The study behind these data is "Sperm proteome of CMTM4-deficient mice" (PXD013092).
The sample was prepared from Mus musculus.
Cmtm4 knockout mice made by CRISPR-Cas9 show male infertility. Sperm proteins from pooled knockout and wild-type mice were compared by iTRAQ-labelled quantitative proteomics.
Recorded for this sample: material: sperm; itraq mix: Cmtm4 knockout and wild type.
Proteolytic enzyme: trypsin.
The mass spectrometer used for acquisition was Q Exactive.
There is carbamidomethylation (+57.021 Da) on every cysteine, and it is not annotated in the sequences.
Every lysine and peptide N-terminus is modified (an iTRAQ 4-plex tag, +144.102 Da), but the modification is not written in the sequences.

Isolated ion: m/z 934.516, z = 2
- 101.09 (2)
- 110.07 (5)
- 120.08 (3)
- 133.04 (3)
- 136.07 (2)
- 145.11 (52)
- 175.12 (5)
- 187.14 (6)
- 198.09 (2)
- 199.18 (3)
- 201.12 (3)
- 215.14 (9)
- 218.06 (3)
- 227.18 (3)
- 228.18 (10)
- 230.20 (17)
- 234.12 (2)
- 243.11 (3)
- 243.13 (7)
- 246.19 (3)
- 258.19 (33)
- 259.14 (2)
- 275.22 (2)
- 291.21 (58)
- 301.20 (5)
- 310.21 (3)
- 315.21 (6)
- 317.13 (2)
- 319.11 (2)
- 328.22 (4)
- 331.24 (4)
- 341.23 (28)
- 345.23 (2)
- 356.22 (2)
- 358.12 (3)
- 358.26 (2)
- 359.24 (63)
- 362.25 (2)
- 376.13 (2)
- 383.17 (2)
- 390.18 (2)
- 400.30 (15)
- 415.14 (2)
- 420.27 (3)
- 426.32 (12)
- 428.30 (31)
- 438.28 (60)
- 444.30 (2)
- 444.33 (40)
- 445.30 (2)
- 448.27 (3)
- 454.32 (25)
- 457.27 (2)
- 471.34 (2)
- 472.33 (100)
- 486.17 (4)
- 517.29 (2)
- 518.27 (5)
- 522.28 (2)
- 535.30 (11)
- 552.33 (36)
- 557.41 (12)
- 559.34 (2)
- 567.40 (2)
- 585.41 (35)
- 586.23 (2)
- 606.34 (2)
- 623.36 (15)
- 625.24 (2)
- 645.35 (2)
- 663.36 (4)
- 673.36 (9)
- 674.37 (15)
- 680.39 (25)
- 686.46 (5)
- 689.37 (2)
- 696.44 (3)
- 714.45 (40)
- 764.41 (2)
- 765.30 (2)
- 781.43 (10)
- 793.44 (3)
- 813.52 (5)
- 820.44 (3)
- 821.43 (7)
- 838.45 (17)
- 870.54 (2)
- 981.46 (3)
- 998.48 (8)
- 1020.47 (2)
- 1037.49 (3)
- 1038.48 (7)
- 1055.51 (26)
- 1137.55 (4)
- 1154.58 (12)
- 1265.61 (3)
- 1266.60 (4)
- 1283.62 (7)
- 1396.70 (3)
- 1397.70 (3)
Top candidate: LTLLEVGCGTGANFK
Reliability: 99%
Also possible: -
Chemical formula: C77[13C]6H138N20[15N]2O24S
Monoisotopic mass: 1867.0117 Da
Intensity explained: 83%
Measured neutral mass: 1867.017 Da
Stretches of unproven order: none
Assignments:
291.21,y1
438.28,y2
552.33,y3
623.36,y4
680.39,y5
781.43,y6
838.45,y7
998.48,y8
1055.51,y9
1154.58,y10
1283.62,y11
1396.70,y12
258.19,b1
359.24,b2
472.33,b3
585.41,b4
714.45,b5
813.52,b6
870.54,b7
420.27,y2-H2O
535.30,y3-NH3
606.34,y4-NH3
663.36,y5-NH3
764.41,y6-NH3
820.44,y7-H2O
821.43,y7-NH3
981.46,y8-NH3
1037.49,y9-H2O
1038.48,y9-NH3
1137.55,y10-NH3
1265.61,y11-H2O
1266.60,y11-NH3
341.23,b2-H2O
454.32,b3-H2O
567.40,b4-H2O
696.44,b5-H2O
230.20,a1
331.24,a2
444.33,a3
557.41,a4
686.46,a5
187.14,int TL-CO
199.18,int LL-CO
215.14,int TL
218.06,int GC
227.18,int LL
243.11,int GAN
243.13,int LE
310.21,int TLL-H2O
317.13,int VGC
319.11,int CGT
328.22,int TLL
356.22,int LLE
376.13,int GCGT
390.18,int GANF
457.27,int TLLE
120.08,imm F
133.04,imm C(cam)
145.11,whole tag
1397.70,y12 isotope